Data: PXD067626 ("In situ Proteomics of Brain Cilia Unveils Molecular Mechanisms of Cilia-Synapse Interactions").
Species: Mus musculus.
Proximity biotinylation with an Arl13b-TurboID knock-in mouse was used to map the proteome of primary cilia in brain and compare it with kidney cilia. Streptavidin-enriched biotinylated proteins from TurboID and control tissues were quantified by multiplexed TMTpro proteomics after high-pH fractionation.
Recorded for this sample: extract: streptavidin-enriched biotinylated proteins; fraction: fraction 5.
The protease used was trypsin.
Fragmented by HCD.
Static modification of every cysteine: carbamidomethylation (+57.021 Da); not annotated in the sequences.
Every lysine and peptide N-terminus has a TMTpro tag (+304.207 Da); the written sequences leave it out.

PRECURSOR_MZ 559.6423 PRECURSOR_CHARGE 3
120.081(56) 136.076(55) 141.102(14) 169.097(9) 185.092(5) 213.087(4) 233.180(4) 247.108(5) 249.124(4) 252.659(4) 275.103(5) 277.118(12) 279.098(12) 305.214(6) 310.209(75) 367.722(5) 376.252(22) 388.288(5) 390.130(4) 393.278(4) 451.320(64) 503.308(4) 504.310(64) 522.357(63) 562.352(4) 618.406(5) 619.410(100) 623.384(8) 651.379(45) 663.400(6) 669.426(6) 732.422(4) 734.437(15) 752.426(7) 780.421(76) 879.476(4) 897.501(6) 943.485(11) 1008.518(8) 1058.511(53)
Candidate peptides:
1) AQFEYDPAK (confidence 99%)
Chemical formula: C65[13C]14H119N13[15N]4O22; Monoisotopic mass: 1675.9067 Da; Explained intensity: 92%; Cleavages seen: 8 of 8; From protein: Peripheral plasma membrane protein CASK (Cask, O70589); Species: Mus musculus
Fragment assignments: 120.08 = immonium F, 136.08 = immonium Y, 141.10 = int(PA-CO), 169.10 = int(PA), 185.09 = int(DP-CO), 213.09 = int(DP), 249.12 = int(FE-CO), 277.12 = int(FE), 279.10 = int(YD), 305.21 = intact tag, 310.21 = y3 2+, 367.72 = y4 2+, 376.25 = b1, 451.32 = y1, 504.31 = b2, 522.36 = y2, 619.41 = y3, 623.38 = a3, 651.38 = b3, 734.44 = y4, 752.43 = a4, 780.42 = b4, 897.50 = y5, 943.49 = b5, 1058.51 = b6